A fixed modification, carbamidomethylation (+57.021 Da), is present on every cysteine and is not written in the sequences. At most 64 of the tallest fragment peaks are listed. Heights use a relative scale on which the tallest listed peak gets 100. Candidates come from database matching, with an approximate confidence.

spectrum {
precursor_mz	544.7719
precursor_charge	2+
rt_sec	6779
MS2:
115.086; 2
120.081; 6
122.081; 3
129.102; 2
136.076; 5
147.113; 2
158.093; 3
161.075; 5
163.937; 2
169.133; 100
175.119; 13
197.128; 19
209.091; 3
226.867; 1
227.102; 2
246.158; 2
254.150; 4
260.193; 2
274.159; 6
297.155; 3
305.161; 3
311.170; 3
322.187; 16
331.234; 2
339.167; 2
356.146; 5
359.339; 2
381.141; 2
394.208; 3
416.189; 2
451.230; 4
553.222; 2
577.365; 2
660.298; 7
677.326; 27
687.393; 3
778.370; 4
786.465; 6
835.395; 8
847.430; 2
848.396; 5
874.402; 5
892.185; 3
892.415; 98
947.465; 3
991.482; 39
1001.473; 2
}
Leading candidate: PVGGTPEEFR (near certain)
Modifications: none
Elemental formula: C48H73N13O16
Calculated monoisotopic mass: 1087.5298 Da
Error: -0.5 ppm
Bonds covered: 8 of 9
Protein match: Extra-cytoplasmic Solute Receptor (bug, Q1LGY3)
Termini: one end was not made by the enzyme
What each peak is:
- y1, 175.119
- y2, 322.187
- y3, 451.230
- y5, 677.326
- y5++, 339.167
- y6, 778.370
- y7, 835.395
- y8, 892.415
- y9, 991.482
- b2, 197.128
- b3, 254.150
- b4, 311.170
- y1-NH3, 158.093
- y2-NH3, 305.161
- y5-NH3, 660.298
- y8-H2O, 874.402
- b5-H2O, 394.208
- a2, 169.133
- internal PE-H2O, 209.091
- internal PE, 227.102
- internal PEE, 356.146
- Imm-F, 120.081

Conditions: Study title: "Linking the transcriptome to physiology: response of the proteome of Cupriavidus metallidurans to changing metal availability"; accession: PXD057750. The sample was obtained from Cupriavidus metallidurans CH34. The sample: medium: Tris-buffered mineral salt medium with sodium gluconate. The peptides result from digestion with trypsin. Mass spectrometer Orbitrap Exploris 480, fragmentation HCD.